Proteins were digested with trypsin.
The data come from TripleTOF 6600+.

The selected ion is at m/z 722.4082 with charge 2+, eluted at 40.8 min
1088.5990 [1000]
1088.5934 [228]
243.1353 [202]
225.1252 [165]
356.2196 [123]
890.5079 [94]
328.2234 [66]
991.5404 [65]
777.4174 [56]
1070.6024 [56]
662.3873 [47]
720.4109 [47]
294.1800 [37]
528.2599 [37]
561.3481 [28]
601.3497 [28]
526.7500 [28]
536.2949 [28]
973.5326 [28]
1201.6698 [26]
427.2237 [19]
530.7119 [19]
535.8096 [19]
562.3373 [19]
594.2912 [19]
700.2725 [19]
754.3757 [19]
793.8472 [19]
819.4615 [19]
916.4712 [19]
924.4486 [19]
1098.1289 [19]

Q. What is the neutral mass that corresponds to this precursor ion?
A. 1442.802 Da, i.e. (m/z − 1.00728) × 2.

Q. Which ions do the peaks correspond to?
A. y5 561.35, y6 662.39, y7 777.42, y8 890.51, y9 991.54, y10 1088.60, y11 1201.67, y11++ 601.35, b2 243.14, b3 356.22, y9-H2O 973.53, y10-H2O 1070.60, y10-NH3++ 536.29, b2-H2O 225.13, a3 328.22, internal PTLD 427.22

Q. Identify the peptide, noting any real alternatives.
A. [Acetyl]-SLLPTLDTPFGIK
Confidence: 0.99

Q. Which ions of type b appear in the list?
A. b2 and b3.

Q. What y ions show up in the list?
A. y5, y6, y7, y8, y9, y10 and y11.

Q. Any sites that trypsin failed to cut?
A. No.